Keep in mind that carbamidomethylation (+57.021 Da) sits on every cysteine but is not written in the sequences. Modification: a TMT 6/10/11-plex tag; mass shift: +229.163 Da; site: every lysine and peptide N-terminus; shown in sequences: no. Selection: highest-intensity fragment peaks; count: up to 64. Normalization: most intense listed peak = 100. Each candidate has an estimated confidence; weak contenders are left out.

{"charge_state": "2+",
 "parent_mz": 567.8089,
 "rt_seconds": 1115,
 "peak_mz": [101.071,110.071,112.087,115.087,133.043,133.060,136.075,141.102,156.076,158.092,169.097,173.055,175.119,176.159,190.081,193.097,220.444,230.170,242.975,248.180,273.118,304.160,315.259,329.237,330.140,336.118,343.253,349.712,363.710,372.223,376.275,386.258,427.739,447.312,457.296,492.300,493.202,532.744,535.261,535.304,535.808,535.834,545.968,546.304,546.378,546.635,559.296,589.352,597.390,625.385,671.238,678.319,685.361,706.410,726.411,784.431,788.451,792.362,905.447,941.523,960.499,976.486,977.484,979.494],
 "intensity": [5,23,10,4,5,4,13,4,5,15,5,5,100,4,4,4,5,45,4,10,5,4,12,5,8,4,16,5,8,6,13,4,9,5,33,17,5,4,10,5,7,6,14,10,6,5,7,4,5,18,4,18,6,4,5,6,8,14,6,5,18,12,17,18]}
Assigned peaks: 175.119 = y1; 678.319 = y6; 792.362 = y7; 343.253 = b1; 457.296 = b2; 625.385 = b4; 788.451 = b5; 960.499 = b7; 158.092 = y1-NH3; 273.118 = y2-NH3; 330.140 = y3-NH3; 493.202 = y4-NH3; 315.259 = a1; 597.390 = a4; 559.296 = prec-NH3 2+; 141.102 = internal PA-CO; 169.097 = internal PA; 173.055 = internal GD; 336.118 = internal YGD; 112.087 = imm R-NH3; 136.075 = imm Y; 230.170 = tag ion
Proposed peptide: LNPAYGDR
Certainty: very strong, 99%
Calculated mass: 1133.6032 Da
Explained intensity: 54%
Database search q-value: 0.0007
Observed mass: 1133.603 Da

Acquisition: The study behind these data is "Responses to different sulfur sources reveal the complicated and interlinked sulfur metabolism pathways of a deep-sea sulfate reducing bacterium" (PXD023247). Source organism: Oceanidesulfovibrio marinus. Experimental condition: run type: fraction series; strain: CS1; material: cells. Peptides were produced with trypsin as the protease. Tandem mass spectra were obtained on Q Exactive Plus by means of HCD fragmentation.